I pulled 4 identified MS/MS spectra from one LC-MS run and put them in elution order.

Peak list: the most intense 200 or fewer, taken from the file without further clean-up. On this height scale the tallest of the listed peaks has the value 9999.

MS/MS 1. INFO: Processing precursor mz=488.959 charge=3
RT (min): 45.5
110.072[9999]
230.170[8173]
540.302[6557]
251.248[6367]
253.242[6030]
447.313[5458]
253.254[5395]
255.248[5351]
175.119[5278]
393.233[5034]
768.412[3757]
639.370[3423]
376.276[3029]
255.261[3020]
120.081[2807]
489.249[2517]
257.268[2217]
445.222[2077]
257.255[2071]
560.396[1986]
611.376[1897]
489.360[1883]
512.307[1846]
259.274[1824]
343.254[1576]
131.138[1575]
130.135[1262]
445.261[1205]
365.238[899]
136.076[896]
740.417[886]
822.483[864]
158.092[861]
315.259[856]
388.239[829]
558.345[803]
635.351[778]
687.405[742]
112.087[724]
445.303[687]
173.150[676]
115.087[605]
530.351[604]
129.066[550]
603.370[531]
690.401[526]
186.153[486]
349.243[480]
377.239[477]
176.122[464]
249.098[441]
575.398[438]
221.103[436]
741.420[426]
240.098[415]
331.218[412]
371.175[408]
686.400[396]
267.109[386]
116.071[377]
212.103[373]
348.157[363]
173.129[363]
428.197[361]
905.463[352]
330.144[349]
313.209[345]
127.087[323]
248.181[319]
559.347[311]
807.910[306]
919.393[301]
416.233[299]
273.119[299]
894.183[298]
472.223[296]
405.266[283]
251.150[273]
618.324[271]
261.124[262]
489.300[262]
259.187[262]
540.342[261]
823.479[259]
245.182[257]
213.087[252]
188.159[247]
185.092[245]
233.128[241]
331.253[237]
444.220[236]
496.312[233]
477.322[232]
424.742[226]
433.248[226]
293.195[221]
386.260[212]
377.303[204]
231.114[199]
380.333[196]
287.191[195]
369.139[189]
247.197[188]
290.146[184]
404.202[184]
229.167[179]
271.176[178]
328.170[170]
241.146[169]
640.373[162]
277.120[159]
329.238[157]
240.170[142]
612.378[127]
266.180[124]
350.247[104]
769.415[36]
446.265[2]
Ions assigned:
* 376.276 = y1
* 447.313 = y2
* 560.396 = y3
* 393.233 = b1
* 540.302 = b2
* 639.370 = b3
* 768.412 = b4
* 905.463 = b5
* 365.238 = a1
* 512.307 = a2
* 611.376 = a3
* 740.417 = a4
* 110.072 = imm. H
* 120.081 = imm. F
* 136.076 = imm. Y
* 230.170 = whole tag
* 130.135 = tag reporter
* 131.138 = tag reporter
* 612.378 = a3 M+1
* 640.373 = b3 M+1
* 741.420 = a4 M+1
* 769.415 = b4 M+1
Ranked matches:
- (+229.16)-YFVEHIAK(+229.16)	0.99
Calculated mass: 1463.8542 Da; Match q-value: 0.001

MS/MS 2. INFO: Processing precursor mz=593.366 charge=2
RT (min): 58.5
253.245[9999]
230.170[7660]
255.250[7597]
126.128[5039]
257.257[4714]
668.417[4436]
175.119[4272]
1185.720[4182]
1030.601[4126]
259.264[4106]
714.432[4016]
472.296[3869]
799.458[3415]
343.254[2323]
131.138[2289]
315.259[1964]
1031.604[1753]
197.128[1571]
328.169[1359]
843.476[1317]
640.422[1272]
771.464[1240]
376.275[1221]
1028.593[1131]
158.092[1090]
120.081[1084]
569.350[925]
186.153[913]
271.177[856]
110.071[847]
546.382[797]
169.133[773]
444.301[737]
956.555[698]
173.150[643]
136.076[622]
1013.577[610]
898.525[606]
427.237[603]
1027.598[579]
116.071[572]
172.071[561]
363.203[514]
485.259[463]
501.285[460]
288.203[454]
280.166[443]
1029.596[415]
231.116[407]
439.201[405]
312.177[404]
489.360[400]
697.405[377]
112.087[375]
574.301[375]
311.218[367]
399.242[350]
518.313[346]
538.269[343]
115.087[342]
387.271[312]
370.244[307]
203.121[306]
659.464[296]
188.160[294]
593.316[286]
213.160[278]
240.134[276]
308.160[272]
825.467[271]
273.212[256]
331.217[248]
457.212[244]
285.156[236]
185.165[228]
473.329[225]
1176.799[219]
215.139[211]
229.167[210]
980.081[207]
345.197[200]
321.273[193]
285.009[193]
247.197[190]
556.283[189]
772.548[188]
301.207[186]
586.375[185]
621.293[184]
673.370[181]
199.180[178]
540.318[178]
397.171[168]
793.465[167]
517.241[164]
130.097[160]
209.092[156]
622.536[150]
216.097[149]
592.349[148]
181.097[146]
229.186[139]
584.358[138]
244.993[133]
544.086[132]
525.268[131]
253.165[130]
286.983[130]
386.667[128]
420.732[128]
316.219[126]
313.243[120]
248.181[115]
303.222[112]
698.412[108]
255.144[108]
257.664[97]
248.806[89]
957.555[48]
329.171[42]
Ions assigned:
* 175.119 = y1
* 288.203 = y2
* 387.271 = y3
* 518.313 = y4
* 714.432 = y6
* 843.476 = y7
* 343.254 = b1
* 472.296 = b2
* 569.350 = b3
* 668.417 = b4
* 799.458 = b5
* 898.525 = b6
* 158.092 = y1-17
* 271.177 = y2-17
* 370.244 = y3-17
* 501.285 = y4-17
* 697.405 = y6-17
* 825.467 = y7-18
* 315.259 = a1
* 444.301 = a2
* 640.422 = a4
* 771.464 = a5
* 584.358 = precursor-18^2
* 1185.720 = precursor
* 328.169 = int PVM
* 427.237 = int PVMV
* 457.212 = int EPVM
* 540.318 = int PVMVL
* 112.087 = imm. R-17
* 230.170 = whole tag
* 126.128 = tag reporter
* 131.138 = tag reporter
* 329.171 = int PVM M+1
* 698.412 = y6-17 M+1
Ranked matches:
- (+229.16)-IEPVMVLR	0.99
Calculated mass: 1184.7154 Da; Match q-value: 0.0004

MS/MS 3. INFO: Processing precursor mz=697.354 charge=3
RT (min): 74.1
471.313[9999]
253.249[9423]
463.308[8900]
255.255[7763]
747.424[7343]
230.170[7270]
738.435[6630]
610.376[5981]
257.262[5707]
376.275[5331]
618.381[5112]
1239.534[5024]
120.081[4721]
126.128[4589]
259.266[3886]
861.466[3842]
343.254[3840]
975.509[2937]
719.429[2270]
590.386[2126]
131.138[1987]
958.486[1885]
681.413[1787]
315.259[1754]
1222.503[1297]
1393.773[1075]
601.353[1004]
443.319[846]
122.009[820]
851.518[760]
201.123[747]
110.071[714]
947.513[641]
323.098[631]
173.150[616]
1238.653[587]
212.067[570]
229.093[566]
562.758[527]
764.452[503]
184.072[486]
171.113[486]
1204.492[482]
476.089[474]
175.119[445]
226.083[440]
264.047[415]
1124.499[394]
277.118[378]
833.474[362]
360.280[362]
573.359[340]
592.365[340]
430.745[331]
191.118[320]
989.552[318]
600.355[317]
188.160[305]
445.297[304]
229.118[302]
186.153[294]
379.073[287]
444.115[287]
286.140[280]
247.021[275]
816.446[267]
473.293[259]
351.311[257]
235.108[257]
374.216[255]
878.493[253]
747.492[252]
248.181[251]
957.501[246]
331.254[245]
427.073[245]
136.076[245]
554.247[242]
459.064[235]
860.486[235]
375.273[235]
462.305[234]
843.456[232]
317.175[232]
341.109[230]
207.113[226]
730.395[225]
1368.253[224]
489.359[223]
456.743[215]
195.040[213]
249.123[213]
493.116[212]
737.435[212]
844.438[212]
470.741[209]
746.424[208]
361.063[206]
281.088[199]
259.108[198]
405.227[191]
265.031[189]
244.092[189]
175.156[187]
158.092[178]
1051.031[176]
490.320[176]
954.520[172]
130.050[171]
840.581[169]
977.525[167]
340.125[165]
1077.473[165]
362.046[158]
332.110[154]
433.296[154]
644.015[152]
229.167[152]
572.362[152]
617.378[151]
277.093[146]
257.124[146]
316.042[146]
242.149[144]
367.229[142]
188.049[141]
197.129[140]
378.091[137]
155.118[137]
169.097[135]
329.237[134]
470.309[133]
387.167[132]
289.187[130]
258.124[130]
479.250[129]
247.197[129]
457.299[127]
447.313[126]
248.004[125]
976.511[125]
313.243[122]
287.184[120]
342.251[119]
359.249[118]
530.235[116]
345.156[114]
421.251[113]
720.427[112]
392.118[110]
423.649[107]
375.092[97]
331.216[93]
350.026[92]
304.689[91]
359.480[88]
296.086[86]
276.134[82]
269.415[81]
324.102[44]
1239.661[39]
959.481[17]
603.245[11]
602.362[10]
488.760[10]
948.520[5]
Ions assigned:
* 376.275 = y1
* 463.308 = y2
* 610.376 = y3
* 681.413 = y4
* 738.435 = y5
* 851.518 = y6
* 343.254 = b1
* 471.313 = b2
* 618.381 = b3
* 747.424 = b4
* 861.466 = b5
* 975.509 = b6
* 1124.499 = b7
* 1239.534 = b8
* 359.249 = y1-17
* 445.297 = y2-18
* 592.365 = y3-18
* 601.353 = b3-17
* 730.395 = b4-17
* 843.456 = b5-18
* 844.438 = b5-17
* 957.501 = b6-18
* 958.486 = b6-17
* 1222.503 = b8-17
* 315.259 = a1
* 443.319 = a2
* 590.386 = a3
* 719.429 = a4
* 833.474 = a5
* 947.513 = a6
* 171.113 = int IG
* 201.123 = int DI-28
* 207.113 = int FS-28
* 226.083 = int EN-18
* 229.093 = int NN
* 229.118 = int DI
* 235.108 = int FS
* 242.149 = int IGA
* 244.092 = int EN
* 249.123 = int FE-28
* 259.108 = int FE-18
* 264.047 = int NC[+45.9877]
* 265.031 = int C[+45.9877]D
* 276.134 = int QF
* 277.118 = int FE
* 286.140 = int DIG
* 378.091 = int NNC[+45.9877]
* 379.073 = int NC[+45.9877]D
* 493.116 = int NNC[+45.9877]D
* 120.081 = imm. F
* 230.170 = whole tag
* 126.128 = tag reporter
* 131.138 = tag reporter
* 602.362 = b3-17 M+1
* 720.427 = a4 M+1
* 948.520 = a6 M+1
* 959.481 = b6-17 M+1
* 976.511 = b6 M+1
Ranked matches:
- [+229.1629]-LQFENNC[+45.9877]DIGAFSK[+229.1629]	0.90

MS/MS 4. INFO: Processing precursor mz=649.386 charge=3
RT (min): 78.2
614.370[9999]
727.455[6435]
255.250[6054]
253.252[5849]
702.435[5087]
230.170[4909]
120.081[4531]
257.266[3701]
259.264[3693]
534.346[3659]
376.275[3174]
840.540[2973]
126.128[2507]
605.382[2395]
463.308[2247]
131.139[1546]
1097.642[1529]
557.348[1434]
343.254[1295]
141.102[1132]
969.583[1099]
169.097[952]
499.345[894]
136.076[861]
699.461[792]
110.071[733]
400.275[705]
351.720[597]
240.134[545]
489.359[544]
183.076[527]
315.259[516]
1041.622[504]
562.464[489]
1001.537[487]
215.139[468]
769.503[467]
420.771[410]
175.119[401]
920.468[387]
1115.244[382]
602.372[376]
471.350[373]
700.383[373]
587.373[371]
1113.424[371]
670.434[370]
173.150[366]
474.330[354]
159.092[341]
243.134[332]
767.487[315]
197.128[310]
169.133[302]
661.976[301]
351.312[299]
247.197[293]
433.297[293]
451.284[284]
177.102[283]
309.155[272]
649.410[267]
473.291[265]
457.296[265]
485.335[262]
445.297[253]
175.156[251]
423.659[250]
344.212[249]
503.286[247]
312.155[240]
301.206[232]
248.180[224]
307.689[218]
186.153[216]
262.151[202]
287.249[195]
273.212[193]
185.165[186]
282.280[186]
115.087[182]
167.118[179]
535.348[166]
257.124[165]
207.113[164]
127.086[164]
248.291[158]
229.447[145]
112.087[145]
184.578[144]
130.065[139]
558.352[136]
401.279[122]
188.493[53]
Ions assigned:
* 376.275 = y1
* 463.308 = y2
* 534.346 = y3
* 605.382 = y4
* 702.435 = y5
* 351.720 = y5^2
* 343.254 = b1
* 400.275 = b2
* 499.345 = b3
* 614.370 = b4
* 727.455 = b5
* 840.540 = b6
* 969.583 = b7
* 1097.642 = b9
* 445.297 = y2-18
* 587.373 = y4-18
* 315.259 = a1
* 471.350 = a3
* 699.461 = a5
* 141.102 = int PA-28
* 169.097 = int PA
* 215.139 = int IE-28
* 240.134 = int PAA
* 243.134 = int IE
* 120.081 = imm. F
* 230.170 = whole tag
* 126.128 = tag reporter
* 131.139 = tag reporter
* 401.279 = b2 M+1
* 535.348 = y3 M+1
Ranked matches:
- (+229.16)-LGVDIIEAGFPAASK(+229.16)	0.99
Calculated mass: 1945.1290 Da; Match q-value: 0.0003

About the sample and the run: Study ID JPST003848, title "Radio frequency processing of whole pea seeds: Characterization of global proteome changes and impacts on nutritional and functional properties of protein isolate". This one is from Lathyrus oleraceus subsp. oleraceus. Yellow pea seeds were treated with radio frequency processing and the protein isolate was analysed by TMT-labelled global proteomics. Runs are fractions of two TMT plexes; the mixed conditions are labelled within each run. Sample details: material: seed protein isolate. Protein digestion was performed with trypsin. Tandem mass spectra were obtained on Q Exactive.